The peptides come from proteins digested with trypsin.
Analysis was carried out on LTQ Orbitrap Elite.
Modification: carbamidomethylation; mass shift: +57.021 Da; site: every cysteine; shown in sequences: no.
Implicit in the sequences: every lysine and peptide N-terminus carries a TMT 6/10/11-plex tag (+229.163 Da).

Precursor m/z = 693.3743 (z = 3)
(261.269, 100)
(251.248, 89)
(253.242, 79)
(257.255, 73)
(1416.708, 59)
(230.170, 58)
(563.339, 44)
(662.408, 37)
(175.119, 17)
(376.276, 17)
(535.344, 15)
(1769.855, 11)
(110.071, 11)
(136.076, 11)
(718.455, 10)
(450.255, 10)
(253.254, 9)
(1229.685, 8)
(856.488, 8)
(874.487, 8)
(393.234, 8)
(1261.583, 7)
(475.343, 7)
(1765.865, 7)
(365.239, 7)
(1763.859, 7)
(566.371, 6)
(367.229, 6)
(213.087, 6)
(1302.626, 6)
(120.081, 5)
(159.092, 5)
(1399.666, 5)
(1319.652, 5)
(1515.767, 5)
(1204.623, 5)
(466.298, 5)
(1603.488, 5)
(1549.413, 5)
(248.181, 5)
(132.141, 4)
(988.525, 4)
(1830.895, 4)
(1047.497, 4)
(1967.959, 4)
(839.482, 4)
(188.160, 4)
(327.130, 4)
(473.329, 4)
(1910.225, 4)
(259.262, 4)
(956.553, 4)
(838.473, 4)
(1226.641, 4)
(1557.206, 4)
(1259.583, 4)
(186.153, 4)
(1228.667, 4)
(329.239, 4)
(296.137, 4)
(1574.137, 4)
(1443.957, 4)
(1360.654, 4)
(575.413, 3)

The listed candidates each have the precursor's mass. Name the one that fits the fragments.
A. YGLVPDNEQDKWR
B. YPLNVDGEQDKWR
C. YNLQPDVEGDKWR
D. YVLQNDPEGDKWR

Candidate A, YGLVPDNEQDKWR.

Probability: 99%
Matched peaks: 136.076: imm(Y) | 159.092: imm(W) | 175.119: y1 | 230.170: tag ion | 327.130: int. PDN | 365.239: a1 | 393.234: b1 | 450.255: b2 | 535.344: a3 | 563.339: b3 | 662.408: b4 | 718.455: y3 | 874.487: b6 | 988.525: b7 | 1204.623: y7 | 1302.626: y8-NH3 | 1319.652: y8 | 1360.654: b10 | 1416.708: y9 | 1515.767: y10